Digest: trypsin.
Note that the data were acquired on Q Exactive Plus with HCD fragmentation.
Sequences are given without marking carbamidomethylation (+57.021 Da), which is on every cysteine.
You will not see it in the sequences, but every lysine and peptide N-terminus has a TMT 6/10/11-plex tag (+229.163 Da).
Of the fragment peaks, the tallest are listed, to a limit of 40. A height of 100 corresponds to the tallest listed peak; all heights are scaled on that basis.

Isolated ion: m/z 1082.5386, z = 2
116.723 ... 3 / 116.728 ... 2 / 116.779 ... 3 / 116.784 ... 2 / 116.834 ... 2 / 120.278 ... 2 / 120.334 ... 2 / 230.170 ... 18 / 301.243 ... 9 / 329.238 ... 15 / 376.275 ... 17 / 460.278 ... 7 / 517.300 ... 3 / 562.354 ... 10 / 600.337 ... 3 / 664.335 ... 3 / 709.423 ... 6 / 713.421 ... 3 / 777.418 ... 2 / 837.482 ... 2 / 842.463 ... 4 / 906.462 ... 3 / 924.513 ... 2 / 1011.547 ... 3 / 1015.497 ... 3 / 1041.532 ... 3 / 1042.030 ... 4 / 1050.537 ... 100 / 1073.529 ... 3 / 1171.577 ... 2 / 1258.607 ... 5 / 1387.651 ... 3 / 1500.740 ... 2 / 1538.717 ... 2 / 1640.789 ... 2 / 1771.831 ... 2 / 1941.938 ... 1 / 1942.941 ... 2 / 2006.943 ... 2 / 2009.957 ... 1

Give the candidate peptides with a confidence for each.
  VMGM[+15.9949]LESCSSQFWK 0.99

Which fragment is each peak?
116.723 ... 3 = ? / 116.728 ... 2 = ? / 116.779 ... 3 = ? / 116.784 ... 2 = ? / 116.834 ... 2 = ? / 120.278 ... 2 = ? / 120.334 ... 2 = ? / 230.170 ... 18 = cleaved tag / 301.243 ... 9 = a1+ / 329.238 ... 15 = b1+ / 376.275 ... 17 = y1+ / 460.278 ... 7 = b2+ / 517.300 ... 3 = b3+ / 562.354 ... 10 = y2+ / 600.337 ... 3 = b4-CH4SO+ / 664.335 ... 3 = b4+ / 709.423 ... 6 = y3+ / 713.421 ... 3 = b5-CH4SO+ / 777.418 ... 2 = b5+ / 837.482 ... 2 = y4+ / 842.463 ... 4 = b6-CH4SO+ / 906.462 ... 3 = b6+ / 924.513 ... 2 = y5+ / 1011.547 ... 3 = y6+ / 1015.497 ... 3 = ? / 1041.532 ... 3 = ? / 1042.030 ... 4 = ? / 1050.537 ... 100 = precursor-CH4SO++ / 1073.529 ... 3 = precursor-H2O++ / 1171.577 ... 2 = y7+ / 1258.607 ... 5 = y8+ / 1387.651 ... 3 = y9+ / 1500.740 ... 2 = y10+ / 1538.717 ... 2 = b12-CH4SO+ / 1640.789 ... 2 = y12-CH4SO+ / 1771.831 ... 2 = y13-CH4SO+ / 1941.938 ... 1 = ? / 1942.941 ... 2 = ? / 2006.943 ... 2 = ? / 2009.957 ... 1 = ?

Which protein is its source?
Uncharacterized protein (E8L03_08695, A0ABX6NEG8), residues 301 to 314; the same sequence is also encoded elsewhere (other genes: 1).

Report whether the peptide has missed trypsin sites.
No missed sites.